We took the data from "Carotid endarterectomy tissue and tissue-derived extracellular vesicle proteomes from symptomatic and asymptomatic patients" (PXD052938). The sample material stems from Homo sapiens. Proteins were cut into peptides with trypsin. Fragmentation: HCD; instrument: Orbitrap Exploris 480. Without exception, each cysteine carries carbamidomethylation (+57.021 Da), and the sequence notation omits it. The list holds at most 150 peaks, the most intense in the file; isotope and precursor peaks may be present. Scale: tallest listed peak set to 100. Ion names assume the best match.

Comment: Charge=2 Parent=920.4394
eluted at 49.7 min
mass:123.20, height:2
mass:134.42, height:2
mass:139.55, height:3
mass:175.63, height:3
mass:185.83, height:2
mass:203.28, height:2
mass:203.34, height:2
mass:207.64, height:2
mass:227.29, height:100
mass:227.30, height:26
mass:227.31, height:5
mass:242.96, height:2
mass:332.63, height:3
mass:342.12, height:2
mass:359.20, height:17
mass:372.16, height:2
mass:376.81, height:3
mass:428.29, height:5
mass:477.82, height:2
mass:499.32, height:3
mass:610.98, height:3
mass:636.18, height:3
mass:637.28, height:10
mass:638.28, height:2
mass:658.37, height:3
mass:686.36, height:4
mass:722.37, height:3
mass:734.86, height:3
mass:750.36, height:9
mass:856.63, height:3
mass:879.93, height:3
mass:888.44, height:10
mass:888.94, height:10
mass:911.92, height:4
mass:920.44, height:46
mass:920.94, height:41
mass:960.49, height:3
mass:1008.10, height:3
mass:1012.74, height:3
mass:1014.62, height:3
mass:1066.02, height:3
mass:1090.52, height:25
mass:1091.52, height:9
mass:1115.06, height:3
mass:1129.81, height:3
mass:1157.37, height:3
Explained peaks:
ion	m/z
y3 +PSR	359.20
y9	1090.52
y12^2 +HQL	734.86
b3 +[-17.0265]-QLM[+15.9949]	372.16
b5 +HQ	637.28
b6 +L	750.36
b8 +PI	960.49
b6-CH4SO	686.36
a6	722.37
prec-CH4SO^2	888.44
prec-NH3^2	911.92
prec^2	920.44
b5+i	638.28
prec-CH4SO^2+i	888.94
prec^2+i	920.94
y9+i	1091.52
Interpretation: [-17.0265]-QLM[+15.9949]HQLPIYDQDPSR (fairly high, 90%)
Formula: C80H122N22O26S
Mass error: +1.1 ppm
Share of listed intensity explained: 49%
Backbone bonds with an ion: 5 of 14
Protein match: LIM and cysteine-rich domains protein 1 (LMCD1, Q9NZU5)
Protein positions: 156-170
Order not shown by the fragments: Q1-M3, H4-Q5, P7-I8, Y9-D12, P13-R15